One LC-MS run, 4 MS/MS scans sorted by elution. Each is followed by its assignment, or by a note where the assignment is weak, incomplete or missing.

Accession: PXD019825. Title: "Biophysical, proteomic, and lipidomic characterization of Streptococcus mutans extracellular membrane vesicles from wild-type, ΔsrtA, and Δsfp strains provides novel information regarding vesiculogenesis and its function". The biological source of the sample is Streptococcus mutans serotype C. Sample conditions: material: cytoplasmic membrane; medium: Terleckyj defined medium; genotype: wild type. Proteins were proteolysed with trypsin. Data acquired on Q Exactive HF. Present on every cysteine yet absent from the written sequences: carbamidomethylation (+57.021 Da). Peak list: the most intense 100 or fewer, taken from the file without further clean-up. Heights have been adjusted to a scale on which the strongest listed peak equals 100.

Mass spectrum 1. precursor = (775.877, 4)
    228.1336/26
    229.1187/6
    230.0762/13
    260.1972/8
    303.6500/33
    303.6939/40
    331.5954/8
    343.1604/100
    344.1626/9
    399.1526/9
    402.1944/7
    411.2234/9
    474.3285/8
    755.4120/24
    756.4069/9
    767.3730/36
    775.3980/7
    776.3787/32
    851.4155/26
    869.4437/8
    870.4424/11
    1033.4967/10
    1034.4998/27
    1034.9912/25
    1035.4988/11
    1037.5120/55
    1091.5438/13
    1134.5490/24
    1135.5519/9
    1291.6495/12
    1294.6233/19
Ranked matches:
* INDIFN[Deamidated]GSGITNDMGHNKSNSHGVDTLIK selected as M+1 (prob. 50%)
* INDIFNGSGITNDMGHNKSNSHGVDTLIK selected as M+2 (prob. 5%)
The extra dalton could be deamidation or an isotope peak.
Ion assignments under the best match: y2 = 260.1972, y4 = 474.3285, y16^2 = 869.4437, y19^2 = 1034.4998, b2 = 228.1336, b3 = 343.1604, b3 M+1 = 344.1626

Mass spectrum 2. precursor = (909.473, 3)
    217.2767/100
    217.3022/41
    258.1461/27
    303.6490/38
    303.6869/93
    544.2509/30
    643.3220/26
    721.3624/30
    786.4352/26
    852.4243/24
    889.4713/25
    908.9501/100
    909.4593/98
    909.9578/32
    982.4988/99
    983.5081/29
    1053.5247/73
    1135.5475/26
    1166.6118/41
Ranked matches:
* TPNGELGVLANHENLIAPLEVHEMK selected as M+1 (prob. 55%)
* TPN[Deamidated]GELGVLANHENLIAPLEVHEMK (prob. 5%)
The extra dalton could be deamidation or an isotope peak.
Ion assignments under the best match: y4 = 544.2509, y5 = 643.3220, y8 = 982.4988, y9 = 1053.5247, y10 = 1166.6118, y8 M+1 = 983.5081

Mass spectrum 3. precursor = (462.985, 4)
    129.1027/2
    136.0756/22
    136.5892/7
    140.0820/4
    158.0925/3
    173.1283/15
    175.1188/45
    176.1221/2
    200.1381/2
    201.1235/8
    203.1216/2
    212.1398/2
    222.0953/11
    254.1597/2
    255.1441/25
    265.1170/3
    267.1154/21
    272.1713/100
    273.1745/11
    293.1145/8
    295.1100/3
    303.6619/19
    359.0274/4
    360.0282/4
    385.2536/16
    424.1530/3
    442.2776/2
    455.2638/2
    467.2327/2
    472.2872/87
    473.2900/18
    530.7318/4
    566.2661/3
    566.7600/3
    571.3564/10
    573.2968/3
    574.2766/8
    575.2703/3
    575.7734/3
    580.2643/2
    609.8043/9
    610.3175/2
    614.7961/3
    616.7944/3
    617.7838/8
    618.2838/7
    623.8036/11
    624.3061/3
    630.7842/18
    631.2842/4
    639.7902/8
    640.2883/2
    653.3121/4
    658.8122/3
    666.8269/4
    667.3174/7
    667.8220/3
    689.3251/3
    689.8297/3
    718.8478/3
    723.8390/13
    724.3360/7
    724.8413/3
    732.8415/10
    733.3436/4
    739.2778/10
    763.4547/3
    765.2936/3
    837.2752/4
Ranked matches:
* MYEFLDKLVTVSLPR + a calcium ion in place of two protons (+37.947 Da) (site open) (prob. 90%)
Ion assignments: y1 = 175.1188, y2 = 272.1713, y2^2 = 136.5892, y3 = 385.2536, y4 = 472.2872, y5 = 571.3564, y14^3 = 573.2968, b2 = 295.1100, b3 = 424.1530, b6 = 837.2752, b10^2 = 639.7902, b11^2 = 689.3251, b12^2 = 732.8415, y1-NH3 = 158.0925, y2-H2O = 254.1597, y2-NH3 = 255.1441, y4-NH3 = 455.2638, b8-H2O^2 = 530.7318, b9-H2O^2 = 580.2643, b10-H2O^2 = 630.7842, b12-H2O^2 = 723.8390, a2 = 267.1154, int. VT-CO = 173.1283, int. VT = 201.1235, int. YE-CO = 265.1170, int. YE = 293.1145, imm Y = 136.0756, y1 M+1 = 176.1221, y2 M+1 = 273.1745, y4 M+1 = 473.2900, b10-H2O^2 M+1 = 631.2842, b10^2 M+1 = 640.2883, b11^2 M+1 = 689.8297, b12-H2O^2 M+1 = 724.3360, b12-H2O^2 M+2 = 724.8413, b12^2 M+1 = 733.3436

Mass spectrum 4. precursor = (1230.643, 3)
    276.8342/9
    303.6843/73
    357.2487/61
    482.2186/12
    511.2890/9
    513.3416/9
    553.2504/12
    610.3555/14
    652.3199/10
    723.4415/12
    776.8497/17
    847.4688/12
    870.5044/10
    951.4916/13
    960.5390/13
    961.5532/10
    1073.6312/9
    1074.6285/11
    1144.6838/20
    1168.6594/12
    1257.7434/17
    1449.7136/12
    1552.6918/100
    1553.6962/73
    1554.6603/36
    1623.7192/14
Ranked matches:
* LANPGKEVVLFVGDGGFQMTN[Deamidated]QELAILNGYGVPIK (prob. 30%)
* LANPGKEVVLFVGDGGFQ[Deamidated]MTNQELAILNGYGVPIK (prob. 10%)
* LANPGKEVVLFVGDGGFQMTNQELAILNGYGVPIK selected as M+1 (prob. 5%)
* LANPGKEVVLFVGDGGFQMTNQ[Deamidated]ELAILNGYGVPIK (prob. 5%)
The extra dalton could be deamidation or an isotope peak.
Ion assignments under the best match: y3 = 357.2487, y5 = 513.3416, y8 = 847.4688, y9 = 960.5390, y10 = 1073.6312, y11 = 1144.6838, y12 = 1257.7434, b11 = 1168.6594, int. PGKEV = 511.2890, int. PGKEVV = 610.3555, y10 M+1 = 1074.6285